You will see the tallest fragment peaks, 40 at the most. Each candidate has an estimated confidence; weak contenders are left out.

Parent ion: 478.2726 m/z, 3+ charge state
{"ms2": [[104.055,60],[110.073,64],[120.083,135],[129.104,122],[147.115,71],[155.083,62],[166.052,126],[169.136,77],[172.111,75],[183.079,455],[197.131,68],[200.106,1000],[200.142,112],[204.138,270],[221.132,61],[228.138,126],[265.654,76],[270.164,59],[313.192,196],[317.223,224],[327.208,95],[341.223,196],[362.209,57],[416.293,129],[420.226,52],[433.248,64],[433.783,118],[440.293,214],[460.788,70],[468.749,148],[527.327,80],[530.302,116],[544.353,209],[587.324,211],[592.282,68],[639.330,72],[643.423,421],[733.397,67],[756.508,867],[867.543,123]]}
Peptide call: AKDITFGIGPAGTGK (0.99)
Modified residues: none | Calculated monoisotopic mass: 1431.7722 Da | Error: +16.6 ppm | Intensity explained: 19% | Observed mass: 1431.796 Da | Order not shown by the fragments: A1-K2, D3-G7, G12-T13
Labelled peaks: imm. F = 120.08, y1-H2O = 129.10, y1 = 147.12, b2 = 200.14, y2 = 204.14, y6^2 = 265.65, y4 = 362.21, y5 = 433.25, y6 = 530.30, y7 = 587.32, b7 = 733.40
Looks chimeric with: AQLVQVIGK/2 at m/z 478.31, with b2 = 200.11, b3 = 313.19, y3 = 317.22, y4 = 416.29, y5 = 544.35, y6 = 643.42, y7 = 756.51

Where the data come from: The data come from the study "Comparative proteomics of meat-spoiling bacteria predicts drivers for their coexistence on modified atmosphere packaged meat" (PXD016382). Digestion protease: trypsin. Note that the data were acquired on Q Exactive HF-X with HCD fragmentation.